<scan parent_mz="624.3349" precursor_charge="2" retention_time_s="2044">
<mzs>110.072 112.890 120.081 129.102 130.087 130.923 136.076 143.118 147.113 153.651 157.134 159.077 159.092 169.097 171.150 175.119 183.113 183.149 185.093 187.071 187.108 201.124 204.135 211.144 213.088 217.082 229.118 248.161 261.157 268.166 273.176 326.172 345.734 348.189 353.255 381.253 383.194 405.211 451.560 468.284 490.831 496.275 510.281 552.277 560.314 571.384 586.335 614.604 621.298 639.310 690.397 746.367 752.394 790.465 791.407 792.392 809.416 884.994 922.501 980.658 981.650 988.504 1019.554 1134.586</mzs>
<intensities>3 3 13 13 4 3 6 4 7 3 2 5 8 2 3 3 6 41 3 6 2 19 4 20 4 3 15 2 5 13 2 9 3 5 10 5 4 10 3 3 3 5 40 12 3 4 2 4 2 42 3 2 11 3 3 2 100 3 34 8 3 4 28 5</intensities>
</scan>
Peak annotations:
- 147.113: y1
- 261.157: y2
- 348.189: y3
- 405.211: y4
- 552.277: y5
- 639.310: y6
- 752.394: y7
- 809.416: y8
- 922.501: y9
- 1019.554: y10
- 510.281: y10²⁺
- 1134.586: y11
- 229.118: b2
- 326.172: b3
- 496.275: b5
- 129.102: y1-H2O
- 130.087: y1-NH3
- 621.298: y6-H2O
- 791.407: y8-H2O
- 792.392: y8-NH3
- 201.124: a2
- 468.284: a5
- 183.149: internal PL-CO
- 185.093: internal DP-CO
- 211.144: internal PL
- 213.088: internal DP
- 268.166: internal PLG
- 381.253: internal PLGI
- 383.194: internal DPLG
- 120.081: imm(F)
Putative IDs:
1) IDPLGISFGSNK (prob. 0.99)
Molecular formula: C56H90N14O18 | Precursor mass error: -0.4 ppm | Share of listed intensity explained: 79% | From protein: 2-oxoglutarate dehydrogenase, mitochondrial (KGD1, P20967) | Order not shown by the fragments: none

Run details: This sample is of Saccharomyces cerevisiae origin. Experimental condition: material: affinity-purified protein complexes from cell lysate; medium: YPD rich medium; time: grown to OD600 1.0; extract: anti-FLAG or IgG bead affinity purification, on-bead trypsin digest. Digestion: trypsin. MS2 spectra: HCD, acquired on Q Exactive HF.